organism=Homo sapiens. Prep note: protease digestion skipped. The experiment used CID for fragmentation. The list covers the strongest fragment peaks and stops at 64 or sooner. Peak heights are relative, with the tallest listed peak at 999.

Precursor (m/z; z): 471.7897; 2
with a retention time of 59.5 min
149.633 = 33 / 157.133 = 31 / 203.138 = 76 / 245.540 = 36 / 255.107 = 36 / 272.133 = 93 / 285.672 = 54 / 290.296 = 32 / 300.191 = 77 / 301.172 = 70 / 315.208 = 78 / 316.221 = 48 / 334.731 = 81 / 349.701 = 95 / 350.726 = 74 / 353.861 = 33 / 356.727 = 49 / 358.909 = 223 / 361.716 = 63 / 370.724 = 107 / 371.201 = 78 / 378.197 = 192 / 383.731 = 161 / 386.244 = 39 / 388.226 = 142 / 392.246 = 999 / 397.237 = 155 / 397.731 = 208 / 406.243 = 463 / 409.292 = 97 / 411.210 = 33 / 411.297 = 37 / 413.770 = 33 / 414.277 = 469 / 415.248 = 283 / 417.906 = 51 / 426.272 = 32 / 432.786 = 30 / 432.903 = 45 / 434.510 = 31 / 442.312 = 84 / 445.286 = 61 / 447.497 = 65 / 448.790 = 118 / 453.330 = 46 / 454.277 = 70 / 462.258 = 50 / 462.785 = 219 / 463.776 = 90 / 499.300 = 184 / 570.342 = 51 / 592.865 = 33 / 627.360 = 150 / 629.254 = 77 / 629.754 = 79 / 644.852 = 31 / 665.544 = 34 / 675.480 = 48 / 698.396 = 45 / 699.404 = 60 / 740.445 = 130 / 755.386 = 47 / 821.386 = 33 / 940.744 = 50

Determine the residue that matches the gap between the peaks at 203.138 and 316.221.
They sit 113.083 apart, and that matches leucine or isoleucine (L/I) (residue mass 113.084).

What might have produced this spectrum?
DRVKQLAL
Certainty: 99%

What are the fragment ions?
{"y7++": 414.277, "b7++": 406.243, "precursor-H2O++": 462.785, "b7-NH3++": 397.731, "b4": 499.300, "b7-H2O++": 397.237, "b5": 627.360, "b6": 740.445, "b6++": 370.724, "b2": 272.133, "b3": 371.201, "y2": 203.138, "b6-H2O++": 361.716, "y3": 316.221, "b2-NH3": 255.107, "y4-H2O": 426.272}

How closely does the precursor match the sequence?
The theoretical m/z is 471.7902, which gives an error of -1.0 ppm.

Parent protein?
RUN domain-containing protein 1 (RUNDC1, Q96C34), residues 390 to 397.

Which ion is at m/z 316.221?
m/z 316.221, ion y3, the last 3 residues (LAL), charge 1+.